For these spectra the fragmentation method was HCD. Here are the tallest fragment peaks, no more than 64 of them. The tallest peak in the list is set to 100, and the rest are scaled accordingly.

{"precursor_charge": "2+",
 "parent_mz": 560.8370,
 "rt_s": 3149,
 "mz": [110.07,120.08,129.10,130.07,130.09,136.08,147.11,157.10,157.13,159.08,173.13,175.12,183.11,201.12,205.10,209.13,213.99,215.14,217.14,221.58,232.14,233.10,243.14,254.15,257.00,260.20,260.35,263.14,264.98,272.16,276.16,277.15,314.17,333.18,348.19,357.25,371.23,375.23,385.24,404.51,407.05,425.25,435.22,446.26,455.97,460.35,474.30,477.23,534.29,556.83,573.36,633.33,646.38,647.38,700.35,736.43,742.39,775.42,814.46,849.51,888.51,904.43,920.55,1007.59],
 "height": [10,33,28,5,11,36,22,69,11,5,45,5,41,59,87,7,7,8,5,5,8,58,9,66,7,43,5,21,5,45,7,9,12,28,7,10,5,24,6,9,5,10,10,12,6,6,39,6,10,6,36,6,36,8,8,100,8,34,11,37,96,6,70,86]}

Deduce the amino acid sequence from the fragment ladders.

Precursor record: m/z 560.8370 | charge 2+ | neutral mass 1119.659 Da.

y ions read from the C-terminal end; the starting point is water plus a proton (19.018):
y1 147.11: +128.09 = K
y2 260.20: +113.09 = L/I
y3 375.23: +115.03 = D
y4 474.30: +99.07 = V
y5 573.36: +99.06 = V
y6 736.43: +163.07 = Y
y7 849.51: +113.08 = L/I
y8 920.55: +71.04 = A
y9 1007.59: +87.04 = S
Intact peptide (MH+) less the final y ion: 113.08 = L/I

The b ions, taken from the N-terminus, build up from a proton (1.007):
b2 201.12: +200.11 = a gap that may be L/I + S, or T + V (this step gives no order)
b3 272.16: +71.04 = A
b4 385.24: +113.08 = L/I
b6 647.38: +262.14 = a gap that may be V + Y (this step gives no order)

The peptide ISALYVVDLK is the match, with a theoretical mass of 1119.654 Da. Caveat: nothing in these steps tells L from I.

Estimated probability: 0.99
Ions assigned: 129.10: y1-H2O; 130.09: y1-NH3; 136.08: imm. Y; 147.11: y1; 159.08: internal-SA; 173.13: a2; 183.11: b2-H2O; 201.12: b2; 254.15: b3-H2O; 260.20: y2; 263.14: internal-YV; 272.16: b3; 277.15: internal-LY; 314.17: internal-VVD; 348.19: internal-ALY; 357.25: a4; 375.23: y3; 385.24: b4; 435.22: internal-SALY; 474.30: y4; 573.36: y5; 647.38: b6; 736.43: y6; 849.51: y7; 920.55: y8; 1007.59: y9